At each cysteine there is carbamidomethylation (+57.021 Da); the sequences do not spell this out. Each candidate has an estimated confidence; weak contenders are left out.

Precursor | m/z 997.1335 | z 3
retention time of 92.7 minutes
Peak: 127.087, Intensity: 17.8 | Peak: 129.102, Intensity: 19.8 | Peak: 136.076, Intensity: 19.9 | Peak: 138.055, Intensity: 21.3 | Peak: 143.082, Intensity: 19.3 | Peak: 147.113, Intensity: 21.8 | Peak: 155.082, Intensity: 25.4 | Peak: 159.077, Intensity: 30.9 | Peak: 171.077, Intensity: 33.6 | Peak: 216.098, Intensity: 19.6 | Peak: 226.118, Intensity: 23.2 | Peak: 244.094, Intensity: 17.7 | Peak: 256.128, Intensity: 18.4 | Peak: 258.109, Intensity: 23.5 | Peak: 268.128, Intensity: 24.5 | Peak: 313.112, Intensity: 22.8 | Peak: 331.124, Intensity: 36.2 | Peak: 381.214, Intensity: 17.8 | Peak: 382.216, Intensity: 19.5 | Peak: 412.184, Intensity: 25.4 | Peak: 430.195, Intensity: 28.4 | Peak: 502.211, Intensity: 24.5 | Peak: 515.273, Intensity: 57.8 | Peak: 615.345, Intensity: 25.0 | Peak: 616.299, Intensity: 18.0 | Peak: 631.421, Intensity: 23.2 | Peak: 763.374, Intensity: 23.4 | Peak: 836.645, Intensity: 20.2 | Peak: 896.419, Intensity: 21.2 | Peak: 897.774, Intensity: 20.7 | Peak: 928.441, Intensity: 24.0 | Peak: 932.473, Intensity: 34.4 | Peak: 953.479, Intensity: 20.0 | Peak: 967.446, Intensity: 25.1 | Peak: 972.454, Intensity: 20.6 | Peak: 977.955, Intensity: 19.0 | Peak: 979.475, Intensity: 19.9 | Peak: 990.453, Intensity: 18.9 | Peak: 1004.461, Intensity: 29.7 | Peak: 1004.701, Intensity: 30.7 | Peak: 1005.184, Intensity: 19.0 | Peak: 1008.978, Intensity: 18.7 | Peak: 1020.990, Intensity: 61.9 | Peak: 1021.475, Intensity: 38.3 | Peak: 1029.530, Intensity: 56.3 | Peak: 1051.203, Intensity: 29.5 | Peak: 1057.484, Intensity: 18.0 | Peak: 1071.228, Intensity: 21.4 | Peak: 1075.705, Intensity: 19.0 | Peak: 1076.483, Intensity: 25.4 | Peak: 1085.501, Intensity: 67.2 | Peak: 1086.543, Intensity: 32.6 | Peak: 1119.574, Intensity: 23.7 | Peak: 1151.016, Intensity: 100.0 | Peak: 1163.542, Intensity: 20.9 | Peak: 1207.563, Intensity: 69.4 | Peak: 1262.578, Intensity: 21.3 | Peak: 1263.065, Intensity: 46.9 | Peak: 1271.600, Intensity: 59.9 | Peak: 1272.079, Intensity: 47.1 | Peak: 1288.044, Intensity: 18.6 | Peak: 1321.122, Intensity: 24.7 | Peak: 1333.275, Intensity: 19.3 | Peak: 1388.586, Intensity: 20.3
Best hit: SSSSVQLMESSESTN[+0.9840]TTIEDEDTKVRK, probability 70%
Annotation: {"147.113": "y1", "631.421": "y5", "1119.574": "y9", "1020.990": "y18++", "1085.501": "y19++", "1151.016": "y20++", "1207.563": "y21++", "1271.600": "y22++", "1321.122": "y23++", "129.102": "y1-H2O", "1076.483": "y19-H2O++", "1262.578": "y22-H2O++", "1263.065": "y22-NH3++", "244.094": "b3-H2O", "331.124": "b4-H2O", "430.195": "b5-H2O"}

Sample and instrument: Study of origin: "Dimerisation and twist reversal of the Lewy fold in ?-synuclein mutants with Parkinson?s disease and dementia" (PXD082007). Organism of origin: Homo sapiens. The sample: material: brain; extract: sarkosyl-insoluble fraction; method: label-free LC-MS/MS, Q Exactive Plus. The digest was prepared with trypsin. Fragmentation method: HCD.